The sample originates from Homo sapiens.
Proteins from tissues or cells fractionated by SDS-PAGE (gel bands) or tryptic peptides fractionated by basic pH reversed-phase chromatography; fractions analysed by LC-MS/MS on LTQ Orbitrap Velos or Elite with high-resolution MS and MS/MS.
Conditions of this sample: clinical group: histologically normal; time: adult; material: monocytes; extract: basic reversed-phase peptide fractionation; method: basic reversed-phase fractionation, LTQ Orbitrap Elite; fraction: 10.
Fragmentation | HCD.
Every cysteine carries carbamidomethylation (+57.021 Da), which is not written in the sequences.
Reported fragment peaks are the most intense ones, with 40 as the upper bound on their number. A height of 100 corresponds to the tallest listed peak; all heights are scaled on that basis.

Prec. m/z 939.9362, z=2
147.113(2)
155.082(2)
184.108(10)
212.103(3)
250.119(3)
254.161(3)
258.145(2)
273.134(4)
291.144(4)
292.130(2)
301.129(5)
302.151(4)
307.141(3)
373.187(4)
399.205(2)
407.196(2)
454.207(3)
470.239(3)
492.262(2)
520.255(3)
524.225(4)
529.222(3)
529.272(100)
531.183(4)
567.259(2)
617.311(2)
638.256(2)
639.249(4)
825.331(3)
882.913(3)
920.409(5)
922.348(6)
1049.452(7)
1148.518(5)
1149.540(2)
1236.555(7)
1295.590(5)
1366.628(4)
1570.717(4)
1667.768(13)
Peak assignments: 155.082 (int. PG) | 184.108 (a2) | 212.103 (b2) | 254.161 (int. PR) | 291.144 (b3-H2O) | 292.130 (b3-NH3) | 302.151 (int. PGF) | 373.187 (int. PGFA) | 399.205 (int. PPGF) | 470.239 (int. PPGFA) | 520.255 (int. PGFAF) | 529.272 (y5) | 567.259 (b6-NH3) | 617.311 (int. PPGFAF) | 882.913 (y16^2) | 920.409 (y8) | 1049.452 (y9) | 1148.518 (y10) | 1295.590 (y11) | 1366.628 (y12) | 1570.717 (y14) | 1667.768 (y15)
Match: NPPGFAFVEFEDPRDAA
Posterior probability: 99%
Modifications: none | Molecular formula: C86H119N21O27 | Calculated monoisotopic mass: 1877.8584 Da | Intensity explained: 76% | Bond coverage: 9 of 16 | Source protein: Serine/arginine-rich splicing factor 3 (SRSF3, P84103) | Neutral mass: 1877.858 Da